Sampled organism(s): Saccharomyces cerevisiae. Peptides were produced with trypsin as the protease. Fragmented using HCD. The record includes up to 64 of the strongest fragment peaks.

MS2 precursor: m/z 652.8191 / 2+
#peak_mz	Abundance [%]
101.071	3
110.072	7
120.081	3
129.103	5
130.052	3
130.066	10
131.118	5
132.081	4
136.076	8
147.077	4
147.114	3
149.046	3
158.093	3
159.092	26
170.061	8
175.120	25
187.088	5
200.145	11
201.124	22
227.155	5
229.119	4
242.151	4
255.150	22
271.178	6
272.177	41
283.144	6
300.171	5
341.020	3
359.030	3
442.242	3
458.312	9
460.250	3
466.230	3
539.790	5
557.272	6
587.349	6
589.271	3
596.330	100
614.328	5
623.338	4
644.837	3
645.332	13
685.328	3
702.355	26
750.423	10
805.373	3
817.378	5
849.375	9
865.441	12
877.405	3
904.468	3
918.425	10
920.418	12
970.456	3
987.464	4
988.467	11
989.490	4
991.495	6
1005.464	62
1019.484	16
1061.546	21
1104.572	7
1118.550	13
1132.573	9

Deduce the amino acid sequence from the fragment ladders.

Converting the precursor at m/z 652.8191 (2+) to neutral mass gives 1303.624 Da.

y ions, from the C-terminus, starting at water plus a proton (19.018):
y1 147.077: +128.059 = Q
y? 589.271: +442.194 = an unresolved gap
y? 702.355: +113.084 = L/I
y? 817.378: +115.023 = D
y? 918.425: +101.047 = T
y? 1005.464: +87.039 = S
y? 1118.550: +113.086 = L/I
Taking the last y ion from MH+ leaves 186.08 = W

Sequence with mass gaps: WLSTDL[442.194 Da]Q. Each L may be isoleucine.

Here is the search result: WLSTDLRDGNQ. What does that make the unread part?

The gap of 442.194 is RDGN, calculated 442.192.
Calculated mass 1303.616 Da; observed 1303.624 Da.

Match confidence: 0.99
Fragment ions:
* 101.071 = Imm-Q
* 130.052 = y1-NH3
* 147.077 = y1
* 159.092 = Imm-W
* 272.177 = a2
* 300.171 = b2
* 442.242 = int(LRDG)
* 589.271 = y5
* 685.328 = y6-NH3
* 702.355 = y6
* 817.378 = y7
* 918.425 = y8
* 970.456 = b8-NH3
* 1005.464 = y9
* 1118.550 = y10